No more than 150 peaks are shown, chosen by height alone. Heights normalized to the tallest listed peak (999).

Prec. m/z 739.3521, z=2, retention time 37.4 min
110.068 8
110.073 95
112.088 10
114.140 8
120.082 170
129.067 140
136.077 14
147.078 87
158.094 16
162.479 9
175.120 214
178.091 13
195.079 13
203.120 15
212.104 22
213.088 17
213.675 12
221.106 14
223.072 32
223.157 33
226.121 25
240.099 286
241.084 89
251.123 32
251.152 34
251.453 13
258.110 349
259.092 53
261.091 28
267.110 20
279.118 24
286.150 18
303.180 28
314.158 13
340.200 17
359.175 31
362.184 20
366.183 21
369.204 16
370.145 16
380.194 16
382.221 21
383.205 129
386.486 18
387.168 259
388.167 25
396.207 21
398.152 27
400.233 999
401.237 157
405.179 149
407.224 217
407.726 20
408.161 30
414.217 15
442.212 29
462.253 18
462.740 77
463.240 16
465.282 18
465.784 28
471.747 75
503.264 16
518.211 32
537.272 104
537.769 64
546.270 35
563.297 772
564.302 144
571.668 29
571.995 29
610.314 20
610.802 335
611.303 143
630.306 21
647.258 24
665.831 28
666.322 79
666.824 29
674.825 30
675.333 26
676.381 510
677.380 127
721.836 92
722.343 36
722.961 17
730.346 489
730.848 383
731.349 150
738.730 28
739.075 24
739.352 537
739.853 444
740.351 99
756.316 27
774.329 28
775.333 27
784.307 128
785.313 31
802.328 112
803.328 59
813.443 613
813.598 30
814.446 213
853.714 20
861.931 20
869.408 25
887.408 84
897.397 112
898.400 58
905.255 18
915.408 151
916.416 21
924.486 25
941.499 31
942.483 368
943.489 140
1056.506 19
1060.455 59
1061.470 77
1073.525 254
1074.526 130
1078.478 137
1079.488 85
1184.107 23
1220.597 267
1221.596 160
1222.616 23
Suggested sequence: EQFMQ[+0.9840]HLYPQR
Match confidence: 99%
Calculated mass: 1476.6820 Da; Precursor mass error: +5.2 ppm; Explained intensity: 88%; Bond coverage: 10 of 10; Source protein: tRNA wybutosine-synthesizing protein 5 (TYW5, A2RUC4); Taxon: Homo sapiens; Observed mass: 1476.690 Da
Peak labels:
y1 +R	175.120
y2 +Q	303.180
y3 +P	400.233
y4 +Y	563.297
y5 +L	676.381
y6 +H	813.443
y6 2+	407.224
y7 +Q[+0.9840]	942.483
y7 2+	471.747
y8 +M	1073.525
y8 2+	537.272
y9 +F	1220.597
y9 2+	610.802
y10 2+ +Q	674.825
b2 +EQ	258.110
b3 +F	405.179
b6 +MQ[+0.9840]H	802.328
b7 +L	915.408
b8 +Y	1078.478
y1-NH3	158.094
y2-NH3	286.150
y3-H2O	382.221
y3-NH3	383.205
y4-NH3	546.270
y8-NH3	1056.506
y10-NH3 2+	666.322
b2-H2O	240.099
b2-NH3	241.084
b3-H2O	387.168
b4-H2O	518.211
b5-H2O	647.258
b6-H2O	784.307
b7-H2O	897.397
b8-H2O	1060.455
a6	774.329
a7	887.408
precursor-H2O 2+	730.346
precursor 2+	739.352
internal HL-CO	223.157
internal PQ	226.121
internal FM-CO	251.123
internal HL	251.152
internal MQ[+0.9840]	261.091
internal Q[+0.9840]H	267.110
internal FM	279.118
internal Q[+0.9840]HL	380.194
internal MQ[+0.9840]H	398.152
internal FMQ[+0.9840]	408.161
internal HLY	414.217
imm(H)	110.073
imm(R-NH3)	112.088
imm(F)	120.082
imm(Y)	136.077
y3 M+1	401.237
y6 2+ M+1	407.726
y8 2+ M+1	537.769
y4 M+1	564.302
y9 2+ M+1	611.303
y10-NH3 2+ M+1	666.824
y10 2+ M+1	675.333
y5 M+1	677.380
precursor-H2O 2+ M+1	730.848
precursor-H2O 2+ M+2	731.349
precursor 2+ M+1	739.853
precursor 2+ M+2	740.351
a6 M+1	775.333
b6-H2O M+1	785.313
b6 M+1	803.328
y6 M+1	814.446
b7-H2O M+1	898.400
b7 M+1	916.416
y7 M+1	943.489
y8 M+1	1074.526
b8 M+1	1079.488
y9 M+1	1221.596

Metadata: The sample material stems from Homo sapiens. The peptides come from proteins digested with trypsin. MS/MS fragmentation: HCD.